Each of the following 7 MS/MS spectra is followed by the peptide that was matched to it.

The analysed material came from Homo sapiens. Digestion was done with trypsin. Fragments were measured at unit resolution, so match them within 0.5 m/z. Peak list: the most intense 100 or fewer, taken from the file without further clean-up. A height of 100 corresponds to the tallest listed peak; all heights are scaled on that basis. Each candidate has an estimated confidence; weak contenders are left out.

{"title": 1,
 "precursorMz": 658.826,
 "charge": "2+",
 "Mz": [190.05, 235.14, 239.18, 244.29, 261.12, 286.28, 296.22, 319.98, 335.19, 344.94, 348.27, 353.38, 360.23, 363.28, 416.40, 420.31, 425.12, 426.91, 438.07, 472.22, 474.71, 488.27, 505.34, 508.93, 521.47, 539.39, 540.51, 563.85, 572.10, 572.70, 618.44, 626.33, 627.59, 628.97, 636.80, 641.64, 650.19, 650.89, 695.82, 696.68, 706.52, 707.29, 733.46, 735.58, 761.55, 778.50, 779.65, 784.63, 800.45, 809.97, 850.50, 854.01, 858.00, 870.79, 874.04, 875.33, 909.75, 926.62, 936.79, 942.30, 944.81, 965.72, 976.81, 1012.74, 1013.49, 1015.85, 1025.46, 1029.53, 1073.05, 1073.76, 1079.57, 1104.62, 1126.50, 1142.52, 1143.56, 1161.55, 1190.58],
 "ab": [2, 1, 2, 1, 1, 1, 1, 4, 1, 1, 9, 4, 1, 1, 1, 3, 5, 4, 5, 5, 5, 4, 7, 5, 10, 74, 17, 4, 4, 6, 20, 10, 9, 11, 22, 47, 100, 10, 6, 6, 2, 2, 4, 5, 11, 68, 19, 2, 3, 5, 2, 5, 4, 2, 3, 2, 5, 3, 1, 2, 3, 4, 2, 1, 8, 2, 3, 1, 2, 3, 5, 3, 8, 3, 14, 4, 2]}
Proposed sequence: RSFNGTDNHIR [0.98]
Explained intensity: 51%; Protein's organism: Homo sapiens
Explained peaks: 488.27 (b4-NH3), 505.34 (b4), 521.47 (y4-H2O), 539.39 (y4), 540.51 (y4 13C), 650.19 (prec-H2O^2), 761.55 (b7-NH3), 778.50 (b7), 779.65 (b7 13C), 875.33 (b8-NH3), 926.62 (y8), 1029.53 (b9), 1073.76 (y9), 1143.56 (y10-NH3)

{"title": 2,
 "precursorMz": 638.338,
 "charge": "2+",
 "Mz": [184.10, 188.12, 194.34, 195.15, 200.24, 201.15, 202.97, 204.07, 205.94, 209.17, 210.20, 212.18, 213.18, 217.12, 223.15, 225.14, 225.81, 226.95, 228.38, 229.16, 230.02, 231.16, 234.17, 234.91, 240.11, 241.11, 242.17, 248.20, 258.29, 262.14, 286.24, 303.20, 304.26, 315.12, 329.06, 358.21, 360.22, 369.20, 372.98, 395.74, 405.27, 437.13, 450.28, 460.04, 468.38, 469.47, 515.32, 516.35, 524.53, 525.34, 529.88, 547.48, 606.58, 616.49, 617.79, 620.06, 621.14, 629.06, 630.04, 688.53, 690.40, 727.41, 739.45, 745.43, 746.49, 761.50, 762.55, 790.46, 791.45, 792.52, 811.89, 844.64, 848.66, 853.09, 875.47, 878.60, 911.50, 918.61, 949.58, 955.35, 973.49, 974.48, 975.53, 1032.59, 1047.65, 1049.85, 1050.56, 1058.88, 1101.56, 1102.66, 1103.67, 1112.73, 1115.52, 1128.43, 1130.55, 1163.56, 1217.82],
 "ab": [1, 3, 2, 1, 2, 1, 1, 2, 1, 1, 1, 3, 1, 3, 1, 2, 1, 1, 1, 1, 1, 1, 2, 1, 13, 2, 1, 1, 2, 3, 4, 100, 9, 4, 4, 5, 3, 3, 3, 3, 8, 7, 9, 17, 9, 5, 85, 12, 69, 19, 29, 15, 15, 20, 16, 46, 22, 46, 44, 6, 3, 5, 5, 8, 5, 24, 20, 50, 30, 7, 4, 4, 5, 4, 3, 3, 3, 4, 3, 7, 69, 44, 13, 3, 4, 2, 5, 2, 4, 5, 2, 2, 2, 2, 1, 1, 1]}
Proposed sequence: LDEKFGAPDKR [0.99]
Explained intensity: 55%; Protein's organism: Homo sapiens
Explained peaks: 286.24 (y2-NH3), 303.20 (y2), 358.21 (b3), 395.74 (y7^2), 460.04 (y8^2), 468.38 (b4-H2O), 515.32 (y4), 516.35 (y4 13C), 524.53 (y9^2), 629.06 (prec-H2O^2), 690.40 (b6), 761.50 (b7), 790.46 (y7), 791.45 (y7 13C), 918.61 (y8), 973.49 (b9), 974.48 (b9 13C), 1047.65 (y9), 1101.56 (b10)

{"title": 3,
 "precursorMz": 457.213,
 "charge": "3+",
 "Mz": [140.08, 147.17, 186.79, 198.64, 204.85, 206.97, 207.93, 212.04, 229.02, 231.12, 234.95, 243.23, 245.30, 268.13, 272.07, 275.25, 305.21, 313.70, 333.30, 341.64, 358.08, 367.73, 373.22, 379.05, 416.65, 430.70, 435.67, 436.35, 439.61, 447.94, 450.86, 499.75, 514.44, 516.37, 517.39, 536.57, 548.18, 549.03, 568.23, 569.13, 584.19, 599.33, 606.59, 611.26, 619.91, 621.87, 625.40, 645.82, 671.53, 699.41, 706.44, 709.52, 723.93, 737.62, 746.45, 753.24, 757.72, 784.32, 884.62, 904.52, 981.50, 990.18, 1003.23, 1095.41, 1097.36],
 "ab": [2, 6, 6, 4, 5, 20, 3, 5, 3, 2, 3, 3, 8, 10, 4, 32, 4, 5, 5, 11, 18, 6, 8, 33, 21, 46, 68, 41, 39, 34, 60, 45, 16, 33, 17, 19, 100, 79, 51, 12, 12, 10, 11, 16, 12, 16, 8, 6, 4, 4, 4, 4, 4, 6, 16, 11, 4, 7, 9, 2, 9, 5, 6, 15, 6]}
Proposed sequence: SFHNLM[+15.9949]M[+15.9949]SDKK [0.98]
Explained intensity: 27%; Protein's organism: Homo sapiens
Explained peaks: 147.17 (y1), 275.25 (y2), 499.75 (y8^2), 548.18 (b9^2), 568.23 (y9^2), 599.33 (b5), 746.45 (b6), 884.62 (y7), 981.50 (y8-NH3), 1095.41 (b9)

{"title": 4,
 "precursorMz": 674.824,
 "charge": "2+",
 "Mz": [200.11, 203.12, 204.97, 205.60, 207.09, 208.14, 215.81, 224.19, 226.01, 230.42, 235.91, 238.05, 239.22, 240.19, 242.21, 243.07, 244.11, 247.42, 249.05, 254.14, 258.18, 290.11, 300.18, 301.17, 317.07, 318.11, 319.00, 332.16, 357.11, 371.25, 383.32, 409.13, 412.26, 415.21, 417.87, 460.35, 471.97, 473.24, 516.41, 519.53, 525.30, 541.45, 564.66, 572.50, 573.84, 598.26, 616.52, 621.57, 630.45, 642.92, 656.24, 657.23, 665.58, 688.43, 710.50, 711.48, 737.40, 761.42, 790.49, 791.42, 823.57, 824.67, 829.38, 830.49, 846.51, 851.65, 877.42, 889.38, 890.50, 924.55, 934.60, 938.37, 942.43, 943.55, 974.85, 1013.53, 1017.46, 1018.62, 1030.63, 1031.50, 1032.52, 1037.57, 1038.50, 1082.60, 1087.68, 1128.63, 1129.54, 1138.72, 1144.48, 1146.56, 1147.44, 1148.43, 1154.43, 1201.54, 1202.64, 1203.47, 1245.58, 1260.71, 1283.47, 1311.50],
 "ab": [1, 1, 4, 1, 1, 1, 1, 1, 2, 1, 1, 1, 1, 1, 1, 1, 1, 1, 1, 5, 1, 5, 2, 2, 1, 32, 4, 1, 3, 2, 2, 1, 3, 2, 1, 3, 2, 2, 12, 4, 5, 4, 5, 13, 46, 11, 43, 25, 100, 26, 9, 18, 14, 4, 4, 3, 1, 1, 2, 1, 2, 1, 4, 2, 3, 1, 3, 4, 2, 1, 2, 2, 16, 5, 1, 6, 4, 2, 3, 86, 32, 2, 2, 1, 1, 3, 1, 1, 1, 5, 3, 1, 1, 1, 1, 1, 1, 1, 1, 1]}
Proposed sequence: M[+15.9949]GLPGSDSQKELA [0.99]
Explained intensity: 66%; Protein's organism: Homo sapiens
Explained peaks: 204.97 (b2), 290.11 (a3), 318.11 (b3), 415.21 (b4), 460.35 (y4), 516.41 (y10^2), 541.45 (b6-H2O), 573.84 (b11^2), 621.57 (b12-H2O^2), 630.45 (b12^2), 656.24 (b7-H2O), 657.23 (y6-H2O or b7-NH3), 665.58 (prec-H2O^2), 790.49 (y7), 791.42 (y7 13C), 877.42 (y8), 889.38 (b9), 890.50 (b9 13C), 1013.53 (y10-H2O), 1017.46 (b10), 1018.62 (b10 13C), 1031.50 (y10), 1032.52 (y10 13C), 1128.63 (b11-H2O), 1146.56 (b11), 1147.44 (b11 13C)

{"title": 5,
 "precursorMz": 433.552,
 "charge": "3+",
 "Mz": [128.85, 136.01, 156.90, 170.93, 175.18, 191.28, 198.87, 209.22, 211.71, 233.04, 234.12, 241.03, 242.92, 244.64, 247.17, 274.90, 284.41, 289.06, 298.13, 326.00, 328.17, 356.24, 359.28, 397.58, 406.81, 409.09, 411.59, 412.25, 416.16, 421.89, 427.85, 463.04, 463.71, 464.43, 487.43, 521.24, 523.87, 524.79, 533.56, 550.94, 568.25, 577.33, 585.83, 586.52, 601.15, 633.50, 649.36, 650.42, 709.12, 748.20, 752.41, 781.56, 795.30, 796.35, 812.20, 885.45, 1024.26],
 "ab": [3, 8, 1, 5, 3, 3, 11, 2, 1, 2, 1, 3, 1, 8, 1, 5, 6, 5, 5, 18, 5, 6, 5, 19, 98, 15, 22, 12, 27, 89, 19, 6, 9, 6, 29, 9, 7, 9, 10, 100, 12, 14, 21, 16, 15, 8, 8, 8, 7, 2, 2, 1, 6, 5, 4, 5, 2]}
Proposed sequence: KEDM[+15.9949]EYALRK [0.99]
Explained intensity: 41%; Protein's organism: Homo sapiens
Explained peaks: 136.01 (imm Y), 326.00 (y5^2), 356.24 (b3-NH3), 397.58 (b6-H2O^2), 406.81 (b6^2), 416.16 (y3), 427.85 (prec-H2O^3), 463.71 (y7^2), 487.43 (y4), 521.24 (y8^2), 568.25 (b9-NH3^2 or b9-H2O^2), 585.83 (y9^2), 649.36 (b5), 650.42 (y5), 795.30 (b6-NH3), 812.20 (b6)

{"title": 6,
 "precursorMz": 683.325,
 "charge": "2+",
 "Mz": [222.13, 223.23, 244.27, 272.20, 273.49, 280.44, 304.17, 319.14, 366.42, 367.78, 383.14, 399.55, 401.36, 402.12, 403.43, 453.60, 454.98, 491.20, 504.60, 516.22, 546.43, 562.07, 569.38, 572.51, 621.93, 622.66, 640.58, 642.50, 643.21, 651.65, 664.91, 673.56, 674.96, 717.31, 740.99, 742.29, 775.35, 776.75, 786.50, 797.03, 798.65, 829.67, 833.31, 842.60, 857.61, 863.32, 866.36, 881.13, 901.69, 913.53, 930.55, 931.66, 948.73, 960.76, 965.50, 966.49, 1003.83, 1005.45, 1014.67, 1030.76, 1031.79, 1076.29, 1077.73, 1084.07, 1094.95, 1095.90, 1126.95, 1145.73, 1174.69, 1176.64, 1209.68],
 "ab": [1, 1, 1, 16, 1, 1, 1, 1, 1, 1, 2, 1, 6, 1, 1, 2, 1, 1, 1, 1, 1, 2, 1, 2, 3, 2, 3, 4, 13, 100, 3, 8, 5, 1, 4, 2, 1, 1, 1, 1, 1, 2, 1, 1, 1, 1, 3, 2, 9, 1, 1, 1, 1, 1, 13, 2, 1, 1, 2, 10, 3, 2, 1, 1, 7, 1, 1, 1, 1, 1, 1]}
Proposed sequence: RM[+15.9949]VSTSATDEPR [0.90]
Explained intensity: 15%; Protein's organism: Homo sapiens
Explained peaks: 272.20 (y2), 401.36 (y3), 965.50 (b9), 966.49 (b9 13C)

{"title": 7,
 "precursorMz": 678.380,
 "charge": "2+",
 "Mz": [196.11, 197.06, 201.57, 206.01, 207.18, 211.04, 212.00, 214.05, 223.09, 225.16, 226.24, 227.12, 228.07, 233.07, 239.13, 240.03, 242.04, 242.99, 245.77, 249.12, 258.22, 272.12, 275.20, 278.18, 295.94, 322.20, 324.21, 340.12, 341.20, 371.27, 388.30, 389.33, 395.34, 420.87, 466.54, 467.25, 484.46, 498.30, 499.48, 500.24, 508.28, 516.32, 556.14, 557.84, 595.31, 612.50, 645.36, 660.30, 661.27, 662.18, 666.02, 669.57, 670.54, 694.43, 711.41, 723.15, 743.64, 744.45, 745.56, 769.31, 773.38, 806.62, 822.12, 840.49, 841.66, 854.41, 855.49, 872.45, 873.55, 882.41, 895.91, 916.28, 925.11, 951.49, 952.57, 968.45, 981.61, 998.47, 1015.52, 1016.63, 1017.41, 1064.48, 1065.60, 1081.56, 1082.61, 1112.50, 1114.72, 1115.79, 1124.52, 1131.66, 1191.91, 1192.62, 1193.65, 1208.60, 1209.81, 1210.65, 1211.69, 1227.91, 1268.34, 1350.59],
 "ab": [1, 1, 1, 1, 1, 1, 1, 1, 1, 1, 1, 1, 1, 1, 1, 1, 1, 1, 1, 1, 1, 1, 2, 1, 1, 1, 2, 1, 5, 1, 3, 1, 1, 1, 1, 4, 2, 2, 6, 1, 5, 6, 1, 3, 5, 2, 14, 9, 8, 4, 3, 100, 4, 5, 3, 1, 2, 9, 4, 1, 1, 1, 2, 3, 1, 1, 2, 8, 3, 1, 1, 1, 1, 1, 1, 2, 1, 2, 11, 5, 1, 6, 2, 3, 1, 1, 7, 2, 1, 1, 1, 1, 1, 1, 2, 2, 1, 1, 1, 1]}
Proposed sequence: QDPSAIVEKAGLK [0.98]
Explained intensity: 58%; Protein's organism: Homo sapiens
Explained peaks: 324.21 (b3-NH3), 341.20 (b3), 388.30 (y4), 389.33 (y4 13C), 508.28 (y10^2), 516.32 (y5), 595.31 (b6-NH3), 612.50 (b6), 645.36 (y6), 669.57 (prec-H2O^2), 694.43 (b7-NH3), 711.41 (b7), 744.45 (y7), 745.56 (y7 13C), 968.45 (b9), 1015.52 (y10), 1016.63 (y10 13C), 1210.65 (y12-NH3), 1211.69 (y12-NH3 13C)